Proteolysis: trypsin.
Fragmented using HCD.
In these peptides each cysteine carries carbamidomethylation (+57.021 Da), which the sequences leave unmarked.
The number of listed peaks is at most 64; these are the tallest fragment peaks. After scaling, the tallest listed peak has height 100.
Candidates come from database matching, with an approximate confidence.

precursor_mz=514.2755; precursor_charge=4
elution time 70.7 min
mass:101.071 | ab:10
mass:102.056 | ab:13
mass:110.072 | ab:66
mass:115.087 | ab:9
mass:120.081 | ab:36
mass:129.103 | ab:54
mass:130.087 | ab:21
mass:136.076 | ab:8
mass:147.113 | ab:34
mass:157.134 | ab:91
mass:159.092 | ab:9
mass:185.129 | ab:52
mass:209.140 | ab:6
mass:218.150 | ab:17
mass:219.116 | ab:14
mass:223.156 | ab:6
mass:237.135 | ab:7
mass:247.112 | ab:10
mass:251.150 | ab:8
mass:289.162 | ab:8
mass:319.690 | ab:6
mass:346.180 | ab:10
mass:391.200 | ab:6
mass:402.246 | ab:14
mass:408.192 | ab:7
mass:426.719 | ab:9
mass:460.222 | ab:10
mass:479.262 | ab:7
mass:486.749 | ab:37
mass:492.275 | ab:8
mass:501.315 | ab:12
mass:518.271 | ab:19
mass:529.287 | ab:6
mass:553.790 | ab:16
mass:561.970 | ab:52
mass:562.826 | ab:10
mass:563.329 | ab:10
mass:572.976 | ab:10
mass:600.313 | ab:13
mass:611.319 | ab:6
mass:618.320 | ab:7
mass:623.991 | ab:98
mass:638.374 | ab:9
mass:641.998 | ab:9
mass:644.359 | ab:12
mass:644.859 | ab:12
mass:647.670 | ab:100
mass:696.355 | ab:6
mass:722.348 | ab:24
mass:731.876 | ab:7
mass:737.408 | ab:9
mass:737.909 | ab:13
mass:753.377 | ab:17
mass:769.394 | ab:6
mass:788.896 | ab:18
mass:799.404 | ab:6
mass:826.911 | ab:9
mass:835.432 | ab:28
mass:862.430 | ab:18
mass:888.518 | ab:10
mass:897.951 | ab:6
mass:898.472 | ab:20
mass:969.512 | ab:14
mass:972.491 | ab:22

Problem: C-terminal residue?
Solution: Lysine, written K.

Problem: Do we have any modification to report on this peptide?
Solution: Negative.

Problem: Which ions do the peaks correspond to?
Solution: 147.113 y1 +K, 218.150 y2 +A, 479.262 y4 +NF, 722.348 y6 +NE, 835.432 y7 +I, 972.491 y8 +H, 486.749 y8^2+, 561.970 y15^3+, 600.313 y16^3+ +D, 623.991 y17^3+ +A, 647.670 y18^3+ +A, 185.129 b2 +LA, 129.103 y1-18, 130.087 y1-17, 157.134 a2, 209.140 int. VH-28, 223.156 int. HI-28, 237.135 int. VH, 251.150 int. HI, 101.071 Q immonium, 102.056 E immonium, 110.072 H immonium, 120.081 F immonium

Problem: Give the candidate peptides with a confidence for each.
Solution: {"LAADGRGLQTVHINENFAK": "99%"}